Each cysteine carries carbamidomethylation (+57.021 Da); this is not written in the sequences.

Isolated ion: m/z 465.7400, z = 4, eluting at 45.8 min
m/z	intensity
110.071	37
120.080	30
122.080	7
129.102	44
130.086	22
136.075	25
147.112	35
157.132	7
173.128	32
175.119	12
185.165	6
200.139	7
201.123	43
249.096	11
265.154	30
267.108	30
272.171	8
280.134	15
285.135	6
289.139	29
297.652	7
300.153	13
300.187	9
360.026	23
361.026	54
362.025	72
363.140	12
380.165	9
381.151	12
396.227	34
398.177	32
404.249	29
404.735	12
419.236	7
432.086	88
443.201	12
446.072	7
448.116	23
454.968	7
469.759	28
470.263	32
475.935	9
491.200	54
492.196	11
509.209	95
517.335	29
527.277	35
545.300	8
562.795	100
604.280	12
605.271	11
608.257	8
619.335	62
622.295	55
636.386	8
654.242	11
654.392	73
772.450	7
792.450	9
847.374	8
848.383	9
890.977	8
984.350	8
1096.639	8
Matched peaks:
562.795	y10++
509.209	b4
654.392	y6
619.335	y11++
622.295	b5
491.200	b4-H2O
129.102	y1-H2O
201.123	SI internal
110.071	immonium H
527.277	y9++
147.112	y1
396.227	y7++
173.128	SI-CO internal
470.263	y8++ isotope
267.108	b2
120.080	immonium F
517.335	y5
404.249	y4
469.759	y8++
130.086	y1-NH3
300.153	LAD internal
381.151	b3
604.280	b5-H2O
363.140	b3-H2O
249.096	b2-H2O
605.271	b5-NH3
380.165	HNQ internal
636.386	y6-H2O
285.135	FH internal
Candidate sequences: {"EHNQLLADFHHIGSIK selected as M+1": "probable"}
Bonds covered: 12 of 15; Observed mass: 1858.931 Da (M+1 peak); Residues whose order the peaks leave open: E1-H2, G13-I15

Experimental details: The sample was prepared from Homo sapiens. Enzyme: trypsin. Ions fragmented via HCD.